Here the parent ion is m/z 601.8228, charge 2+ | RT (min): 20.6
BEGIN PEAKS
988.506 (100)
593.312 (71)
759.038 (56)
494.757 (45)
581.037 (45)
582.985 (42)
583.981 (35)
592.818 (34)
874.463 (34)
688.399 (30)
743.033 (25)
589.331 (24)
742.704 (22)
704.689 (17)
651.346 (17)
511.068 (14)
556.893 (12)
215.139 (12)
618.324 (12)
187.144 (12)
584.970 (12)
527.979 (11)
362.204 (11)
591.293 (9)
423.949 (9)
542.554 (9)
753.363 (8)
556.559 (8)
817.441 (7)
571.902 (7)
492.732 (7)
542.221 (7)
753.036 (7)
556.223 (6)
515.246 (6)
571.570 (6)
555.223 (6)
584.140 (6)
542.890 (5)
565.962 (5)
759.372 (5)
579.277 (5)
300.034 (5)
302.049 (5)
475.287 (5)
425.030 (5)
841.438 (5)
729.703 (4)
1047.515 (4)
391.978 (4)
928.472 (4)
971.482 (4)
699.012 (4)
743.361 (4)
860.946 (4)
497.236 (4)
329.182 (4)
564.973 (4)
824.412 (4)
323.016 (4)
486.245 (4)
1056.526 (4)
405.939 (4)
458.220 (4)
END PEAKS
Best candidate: TLNGEVNISGAK
Assignment confidence: 0.99
Formula: C50H87N15O19
Theoretical neutral mass: 1201.6303 Da
Explained intensity: 46%
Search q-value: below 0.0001
From protein: UDP-N-acetylglucosamine 1-carboxyvinyltransferase 2 (murA2, P65456)
Protein's organism: Staphylococcus aureus
Precursor neutral mass: 1201.631 Da
Residues the ladder does not order: T1-L2, G10-A11
Assigned peaks: 362.204 -> y4, 475.287 -> y5, 589.331 -> y6, 688.399 -> y7, 817.441 -> y8, 874.463 -> y9, 988.506 -> y10, 494.757 -> y10 2+, 215.139 -> b2, 329.182 -> b3, 515.246 -> b5, 841.438 -> b8, 928.472 -> b9, 1056.526 -> b11, 971.482 -> y10-NH3, 486.245 -> y10-NH3 2+, 497.236 -> b5-H2O, 824.412 -> b8-NH3, 187.144 -> a2, 592.818 -> precursor-H2O 2+, 593.312 -> precursor-NH3 2+

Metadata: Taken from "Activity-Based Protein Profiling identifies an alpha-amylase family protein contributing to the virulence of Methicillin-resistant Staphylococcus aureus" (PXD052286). The sample was taken from Staphylococcus aureus. Experimental condition: strain: USA300 JE2; material: cells; medium: tryptic soy agar with 100 mM MgCl2; time: 24 h growth; extract: streptavidin enrichment of probe-labelled proteins. The protease here was trypsin. Acquisition: CID on LTQ Orbitrap.